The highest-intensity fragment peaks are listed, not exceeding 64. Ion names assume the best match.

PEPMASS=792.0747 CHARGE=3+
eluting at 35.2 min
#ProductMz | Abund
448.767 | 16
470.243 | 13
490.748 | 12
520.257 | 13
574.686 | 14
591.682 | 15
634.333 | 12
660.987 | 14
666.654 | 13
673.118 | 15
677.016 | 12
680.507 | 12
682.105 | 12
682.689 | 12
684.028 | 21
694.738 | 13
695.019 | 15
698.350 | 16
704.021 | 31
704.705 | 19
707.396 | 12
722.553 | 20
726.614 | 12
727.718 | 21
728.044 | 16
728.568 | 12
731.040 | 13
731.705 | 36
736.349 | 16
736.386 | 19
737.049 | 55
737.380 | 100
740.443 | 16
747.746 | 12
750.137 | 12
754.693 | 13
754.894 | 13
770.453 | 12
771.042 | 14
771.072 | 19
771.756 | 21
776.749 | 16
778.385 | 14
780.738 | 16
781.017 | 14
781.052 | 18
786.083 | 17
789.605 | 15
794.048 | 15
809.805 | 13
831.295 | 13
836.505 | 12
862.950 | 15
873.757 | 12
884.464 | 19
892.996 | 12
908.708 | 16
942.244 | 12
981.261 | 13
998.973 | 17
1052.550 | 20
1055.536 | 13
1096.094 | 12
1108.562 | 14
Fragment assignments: 1052.550 = b9, 998.973 = b17^2+, 786.083 = p-18^3+, 740.443 = y6, 736.349 = b13^2+, 1055.536 = b18^2+, 470.243 = b8^2+, 634.333 = b11^2+
Proposed sequence: GYLRSQFSLTNGM[Oxidation]YPHKLVF (confidence 0.90)
Mods: oxidation on M13 | Formula: C110H164N28O29S | Precursor mass error: +3.5 ppm | Intensity explained: 11% | Bonds covered: 7 of 19 | Protein match: Large ribosomal subunit protein eL6 (Rpl6, P47911) | Taxon: Mus musculus | Measured neutral mass: 2373.202 Da

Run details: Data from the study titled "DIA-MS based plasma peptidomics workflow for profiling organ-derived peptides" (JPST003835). This sample is of Mus musculus origin. Sample conditions: material: liver; extract: endogenous peptide extract. Sample preparation did not include digestion with a protease. The instrument was timsTOF HT.